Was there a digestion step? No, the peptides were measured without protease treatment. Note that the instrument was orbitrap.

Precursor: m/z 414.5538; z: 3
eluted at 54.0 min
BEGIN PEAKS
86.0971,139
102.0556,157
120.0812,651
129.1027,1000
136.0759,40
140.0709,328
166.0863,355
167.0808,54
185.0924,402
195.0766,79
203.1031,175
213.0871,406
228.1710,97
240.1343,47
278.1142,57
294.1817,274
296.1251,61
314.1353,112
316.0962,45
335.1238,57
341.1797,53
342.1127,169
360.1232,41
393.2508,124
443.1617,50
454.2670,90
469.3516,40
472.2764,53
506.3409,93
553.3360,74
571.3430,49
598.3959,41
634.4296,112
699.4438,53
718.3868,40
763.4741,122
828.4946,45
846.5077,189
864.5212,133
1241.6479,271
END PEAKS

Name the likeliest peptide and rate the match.
ETM(+15.99)TEKLVKF
ID confidence: firm
Not ruled out: none found

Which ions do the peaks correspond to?
120.0812 is imm. F, 213.0871 is b2-H2O, 166.0863 is y1, 294.1817 is y2, 1241.6479 is precursor, 846.5077 is y7-H2O, 203.1031 is a2, 102.0556 is a1, 86.0971 is imm. L/I, 864.5212 is y7, 393.2508 is y3, 763.4741 is y6, 634.4296 is y5, 314.1353 is b3-CH4SO, 228.1710 is int VK, 472.2764 is int TEKL, 360.1232 is b3-H2O, 469.3516 is int KLVK

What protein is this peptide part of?
TRPM8 channel-associated factor 1 (TCAF1, Q9Y4C2), residues 132 to 141.

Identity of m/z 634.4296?
m/z 634.4296 = y5; the last 5 residues (KLVKF), charge 1+.